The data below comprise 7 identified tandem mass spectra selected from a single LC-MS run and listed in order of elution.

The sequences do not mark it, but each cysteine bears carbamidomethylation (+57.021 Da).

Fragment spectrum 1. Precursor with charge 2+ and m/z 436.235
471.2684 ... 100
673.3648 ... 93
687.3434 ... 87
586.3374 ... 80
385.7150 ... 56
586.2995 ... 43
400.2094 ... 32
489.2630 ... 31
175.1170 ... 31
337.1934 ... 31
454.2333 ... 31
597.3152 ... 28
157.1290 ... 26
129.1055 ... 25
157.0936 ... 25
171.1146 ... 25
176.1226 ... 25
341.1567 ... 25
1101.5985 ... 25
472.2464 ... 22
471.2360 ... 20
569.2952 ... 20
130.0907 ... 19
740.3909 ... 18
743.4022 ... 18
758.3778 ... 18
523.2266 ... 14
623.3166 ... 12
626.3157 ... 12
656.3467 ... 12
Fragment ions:
175.1170: y1
471.2684: y4
586.2995: y5
687.3434: y6
758.3778: y7
626.3157: b6
Leading candidate: LATDPQAR
How sure: near certain, 99%
Precursor neutral mass: 870.455 Da
Residues the ladder does not order: P5-Q6

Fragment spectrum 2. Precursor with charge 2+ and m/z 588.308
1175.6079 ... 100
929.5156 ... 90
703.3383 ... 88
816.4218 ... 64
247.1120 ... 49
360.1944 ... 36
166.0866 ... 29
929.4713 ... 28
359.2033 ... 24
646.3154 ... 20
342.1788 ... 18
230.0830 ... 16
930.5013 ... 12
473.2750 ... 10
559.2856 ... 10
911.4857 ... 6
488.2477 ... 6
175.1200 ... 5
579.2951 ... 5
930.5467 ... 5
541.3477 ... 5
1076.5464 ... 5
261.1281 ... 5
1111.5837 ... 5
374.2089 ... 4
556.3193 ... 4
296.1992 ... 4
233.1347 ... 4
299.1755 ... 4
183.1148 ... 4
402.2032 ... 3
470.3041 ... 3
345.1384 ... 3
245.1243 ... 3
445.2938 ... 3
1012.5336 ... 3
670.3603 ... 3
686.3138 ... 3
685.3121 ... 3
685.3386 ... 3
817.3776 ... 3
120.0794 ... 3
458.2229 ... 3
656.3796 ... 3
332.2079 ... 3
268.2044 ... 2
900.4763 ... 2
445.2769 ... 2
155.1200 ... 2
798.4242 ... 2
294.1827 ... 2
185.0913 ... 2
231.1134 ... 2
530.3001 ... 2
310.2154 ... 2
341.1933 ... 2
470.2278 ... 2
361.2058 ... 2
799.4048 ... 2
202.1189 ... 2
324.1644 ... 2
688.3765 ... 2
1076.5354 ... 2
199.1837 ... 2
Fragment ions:
175.1200: y1
359.2033: y3
488.2477: y4
559.2856: y5
646.3154: y6
703.3383: y7
816.4218: y8
929.5156: y9
1076.5354: y10
247.1120: b2
360.1944: b3
473.2750: b4
530.3001: b5
688.3765: b7
245.1243: y2-NH3
341.1933: y3-H2O
470.2278: y4-H2O
685.3386: y7-H2O
686.3138: y7-NH3
798.4242: y8-H2O
911.4857: y9-H2O
183.1148: b2-CH4SO
296.1992: b3-CH4SO
342.1788: b3-H2O
670.3603: b7-H2O
799.4048: b8-H2O
579.2951: prec-H2O++
1175.6079: prec
185.0913: int(PS)
261.1281: int(M(ox)L)
345.1384: int(GSAE)
374.2089: int(M(ox)LL)
Leading candidate: VM(ox)LLGSAEPSR
How sure: near certain, 99%
Precursor neutral mass: 1174.601 Da
Residues the ladder does not order: P9-S10

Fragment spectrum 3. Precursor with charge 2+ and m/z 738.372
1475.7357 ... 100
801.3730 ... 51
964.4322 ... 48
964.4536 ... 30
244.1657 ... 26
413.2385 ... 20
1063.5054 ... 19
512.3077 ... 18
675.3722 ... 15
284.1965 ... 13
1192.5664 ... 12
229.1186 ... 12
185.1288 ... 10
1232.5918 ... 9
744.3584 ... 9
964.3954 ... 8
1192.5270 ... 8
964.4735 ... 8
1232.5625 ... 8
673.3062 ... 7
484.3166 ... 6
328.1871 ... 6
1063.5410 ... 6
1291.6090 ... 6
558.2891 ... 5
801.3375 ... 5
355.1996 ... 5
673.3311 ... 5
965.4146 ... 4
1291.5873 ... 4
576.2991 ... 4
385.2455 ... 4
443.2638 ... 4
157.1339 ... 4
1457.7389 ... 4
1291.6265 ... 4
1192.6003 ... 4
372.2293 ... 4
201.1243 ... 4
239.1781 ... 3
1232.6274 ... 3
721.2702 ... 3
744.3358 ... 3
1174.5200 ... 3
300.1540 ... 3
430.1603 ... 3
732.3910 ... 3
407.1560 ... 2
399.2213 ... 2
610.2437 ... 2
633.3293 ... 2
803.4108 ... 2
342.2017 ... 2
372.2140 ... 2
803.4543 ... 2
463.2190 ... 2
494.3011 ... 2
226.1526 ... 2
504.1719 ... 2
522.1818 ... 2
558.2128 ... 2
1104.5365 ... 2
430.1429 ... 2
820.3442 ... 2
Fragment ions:
244.1657: y2
372.2293: y3
443.2638: y4
558.2891: y5
673.3062: y6
744.3584: y7
801.3730: y8
964.4322: y9
1063.5054: y10
1192.5664: y11
1291.6090: y12
185.1288: b2
284.1965: b3
413.2385: b4
512.3077: b5
675.3722: b6
732.3910: b7
1104.5365: b11
1232.5918: b12
355.1996: y3-NH3
1174.5200: y11-H2O
494.3011: b5-H2O
157.1339: a2
385.2455: a4
484.3166: a5
1475.7357: prec
201.1243: int(VE-CO)
229.1186: int(VE)
328.1871: int(VEV)
342.2017: int(LVE)
407.1560: int(YGAD)
430.1603: int(DDAQ)
Leading candidate: ALVEVYGADDAQPK
How sure: near certain, 99%
Precursor neutral mass: 1474.729 Da
Residues the ladder does not order: A1-L2, P13-K14

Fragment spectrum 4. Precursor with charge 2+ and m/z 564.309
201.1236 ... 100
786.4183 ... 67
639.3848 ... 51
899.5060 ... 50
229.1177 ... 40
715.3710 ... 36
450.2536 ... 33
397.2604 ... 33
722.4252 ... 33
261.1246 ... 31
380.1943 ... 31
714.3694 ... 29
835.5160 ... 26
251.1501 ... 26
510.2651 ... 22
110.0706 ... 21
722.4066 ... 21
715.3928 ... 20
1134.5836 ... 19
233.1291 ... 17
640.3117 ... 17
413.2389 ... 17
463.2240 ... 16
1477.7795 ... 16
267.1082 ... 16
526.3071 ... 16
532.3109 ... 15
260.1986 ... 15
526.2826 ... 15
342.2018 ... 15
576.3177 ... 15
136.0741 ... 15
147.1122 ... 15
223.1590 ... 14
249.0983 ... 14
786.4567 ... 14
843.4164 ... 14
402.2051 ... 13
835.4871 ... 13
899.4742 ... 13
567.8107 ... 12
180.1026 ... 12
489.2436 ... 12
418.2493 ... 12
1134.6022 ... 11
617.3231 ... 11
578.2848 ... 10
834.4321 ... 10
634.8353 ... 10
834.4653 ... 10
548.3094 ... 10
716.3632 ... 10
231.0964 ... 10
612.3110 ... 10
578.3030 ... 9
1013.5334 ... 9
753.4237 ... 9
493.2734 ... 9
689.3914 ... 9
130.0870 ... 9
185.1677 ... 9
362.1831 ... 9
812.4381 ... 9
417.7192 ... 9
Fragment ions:
147.1122: y1
260.1986: y2
397.2604: y3
526.3071: y4
639.3848: y5
786.4183: y6
899.5060: y7
450.2536: y7++
229.1177: b2
342.2018: b3
489.2436: b4
130.0870: y1-NH3
722.4252: y6-CH4SO
201.1236: a2
532.3109: prec-CH4SO++
362.1831: int(LEH-H2O)
380.1943: int(LEH)
110.0706: imm. H
Leading candidate: DIIM(ox)LEHIK
How sure: near certain, 99%
Precursor neutral mass: 1126.603 Da
Residues the ladder does not order: D1-I2

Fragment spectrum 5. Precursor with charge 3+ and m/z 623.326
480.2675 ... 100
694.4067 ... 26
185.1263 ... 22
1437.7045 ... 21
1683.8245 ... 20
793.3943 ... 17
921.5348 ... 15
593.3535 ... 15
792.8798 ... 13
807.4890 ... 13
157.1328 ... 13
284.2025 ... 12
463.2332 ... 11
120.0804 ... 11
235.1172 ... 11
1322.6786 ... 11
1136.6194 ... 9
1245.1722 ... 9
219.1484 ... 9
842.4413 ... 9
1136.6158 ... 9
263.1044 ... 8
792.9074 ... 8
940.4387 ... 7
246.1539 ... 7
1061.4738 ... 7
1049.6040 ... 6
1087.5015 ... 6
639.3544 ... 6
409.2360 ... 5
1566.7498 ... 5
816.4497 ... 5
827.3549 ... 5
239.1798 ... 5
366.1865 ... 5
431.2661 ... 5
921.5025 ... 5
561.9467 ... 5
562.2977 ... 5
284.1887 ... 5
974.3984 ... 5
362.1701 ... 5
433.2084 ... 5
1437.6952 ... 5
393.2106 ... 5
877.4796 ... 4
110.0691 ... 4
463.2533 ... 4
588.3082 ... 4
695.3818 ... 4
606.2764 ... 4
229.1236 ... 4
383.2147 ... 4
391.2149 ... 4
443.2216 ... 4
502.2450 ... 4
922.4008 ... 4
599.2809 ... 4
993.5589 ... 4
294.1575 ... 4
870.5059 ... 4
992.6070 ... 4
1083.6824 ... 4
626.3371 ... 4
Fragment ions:
246.1539: y2
383.2147: y3
480.2675: y4
593.3535: y5
694.4067: y6
807.4890: y7
921.5348: y8
1049.6040: y10
1136.6158: y11
626.3371: y12++
1322.6786: y13
1437.7045: y14
792.8798: y15++
1683.8245: y16
842.4413: y16++
185.1263: b2
284.2025: b3
431.2661: b4
1061.4738: b11
366.1865: y3-NH3
463.2332: y4-NH3
1566.7498: y15-H2O
157.1328: a2
235.1172: int(PH)
263.1044: int(FD)
362.1701: int(VFD)
433.2084: int(AVFD)
110.0691: imm. H
120.0804: imm. F
Leading candidate: LAVFDADSGANLTIPHRA
How sure: near certain, 99%
Precursor neutral mass: 1866.956 Da
Residues the ladder does not order: L1-A2, G9-A10, R17-A18

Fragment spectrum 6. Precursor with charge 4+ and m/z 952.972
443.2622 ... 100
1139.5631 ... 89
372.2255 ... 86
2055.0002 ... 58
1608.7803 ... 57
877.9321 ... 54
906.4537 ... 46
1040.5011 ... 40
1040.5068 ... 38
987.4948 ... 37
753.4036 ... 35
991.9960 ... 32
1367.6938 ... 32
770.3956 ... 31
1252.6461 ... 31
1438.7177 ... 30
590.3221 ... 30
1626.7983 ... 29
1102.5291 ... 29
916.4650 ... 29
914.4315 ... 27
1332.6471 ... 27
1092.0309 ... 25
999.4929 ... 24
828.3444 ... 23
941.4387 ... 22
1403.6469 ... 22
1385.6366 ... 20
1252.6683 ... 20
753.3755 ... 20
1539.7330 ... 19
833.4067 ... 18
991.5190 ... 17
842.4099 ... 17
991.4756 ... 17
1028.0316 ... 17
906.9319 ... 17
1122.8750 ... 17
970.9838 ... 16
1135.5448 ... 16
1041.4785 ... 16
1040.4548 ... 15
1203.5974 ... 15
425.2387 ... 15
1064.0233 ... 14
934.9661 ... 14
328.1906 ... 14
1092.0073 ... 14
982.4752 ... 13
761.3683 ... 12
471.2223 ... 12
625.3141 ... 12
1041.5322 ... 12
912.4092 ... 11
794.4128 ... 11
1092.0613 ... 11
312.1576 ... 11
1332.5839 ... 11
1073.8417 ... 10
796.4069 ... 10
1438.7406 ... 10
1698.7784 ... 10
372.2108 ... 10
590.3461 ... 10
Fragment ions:
372.2255: y3
443.2622: y4
590.3221: y5
753.4036: y6
916.4650: y7
987.4948: y8
1102.5291: y9
1403.6469: y12
914.4315: y16++
970.9838: y17++
999.4929: y18++
2055.0002: y19
1092.0309: y21++
1135.5448: y22++
828.3444: b8
941.4387: b9
471.2223: b9++
1040.5011: b10
1139.5631: b11
1252.6461: b12
1367.6938: b13
1438.7177: b14
770.3956: b15++
1626.7983: b16
842.4099: b17++
877.9321: b18++
906.4537: b19++
934.9661: b20++
991.4756: b21++
1203.5974: b25++
1385.6366: y12-H2O
761.3683: b15-H2O++
1608.7803: b16-H2O
833.4067: b17-H2O++
982.4752: b21-H2O++
312.1576: int(PVD)
425.2387: int(LPVD)
Leading candidate: RPEGSDDALVVIDATSGAGGLPVDIAETDAYYFAPQK
How sure: near certain, 99%
Precursor neutral mass: 3807.859 Da
Residues the ladder does not order: R1-A8, P22-I25, A26-T28, P35-K37

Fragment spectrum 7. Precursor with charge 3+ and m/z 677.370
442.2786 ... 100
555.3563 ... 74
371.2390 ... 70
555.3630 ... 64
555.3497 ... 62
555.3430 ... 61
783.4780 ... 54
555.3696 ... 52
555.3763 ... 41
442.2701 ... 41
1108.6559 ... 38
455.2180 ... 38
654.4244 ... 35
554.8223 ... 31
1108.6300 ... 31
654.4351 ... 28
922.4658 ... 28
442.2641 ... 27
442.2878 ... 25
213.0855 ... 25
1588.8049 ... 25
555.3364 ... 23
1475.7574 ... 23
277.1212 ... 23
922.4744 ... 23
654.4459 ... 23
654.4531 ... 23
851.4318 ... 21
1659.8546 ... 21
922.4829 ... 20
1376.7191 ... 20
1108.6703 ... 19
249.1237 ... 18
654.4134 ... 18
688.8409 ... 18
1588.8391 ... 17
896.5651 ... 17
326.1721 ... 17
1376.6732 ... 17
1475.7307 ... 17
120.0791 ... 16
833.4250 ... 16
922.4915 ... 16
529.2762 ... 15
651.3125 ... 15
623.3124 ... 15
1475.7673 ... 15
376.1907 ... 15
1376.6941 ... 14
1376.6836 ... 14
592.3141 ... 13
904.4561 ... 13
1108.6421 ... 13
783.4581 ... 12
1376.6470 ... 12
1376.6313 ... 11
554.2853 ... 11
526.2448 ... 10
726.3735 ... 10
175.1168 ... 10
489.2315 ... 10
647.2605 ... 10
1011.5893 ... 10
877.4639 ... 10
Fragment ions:
175.1168: y1
371.2390: y3
442.2786: y4
555.3630: y5
654.4244: y6
783.4780: y7
896.5651: y8
1011.5893: y9
1108.6421: y10
554.8223: y10++
277.1212: b2
376.1907: b3
651.3125: b6
851.4318: b8
922.4658: b9
1376.6732: b13
1475.7307: b14
1588.8391: b15
1659.8546: b16
833.4250: b8-H2O
904.4561: b9-H2O
249.1237: a2
326.1721: int(PDL)
455.2180: int(PDLE)
554.2853: int(PDLEV)
120.0791: imm. F
Leading candidate: FEVGFASLAPDLEVLAPVR
How sure: near certain, 99%
Precursor neutral mass: 2029.088 Da
Residues the ladder does not order: F1-E2, G4-A6, S7-L8, P17-V18

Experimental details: The study checks expression of a recombinant fusion protein (MPB70 C-terminal region with the SARS-CoV-2 spike receptor-binding domain) in Mycobacterium bovis BCG. Culture filtrate and cell lysate of parental BCG and recombinant BCG 70C-RBD were separated by SDS-PAGE, and bands near 40 and 60 kDa were analysed by LC-MS/MS. Digested with trypsin. Recorded on TripleTOF 5600.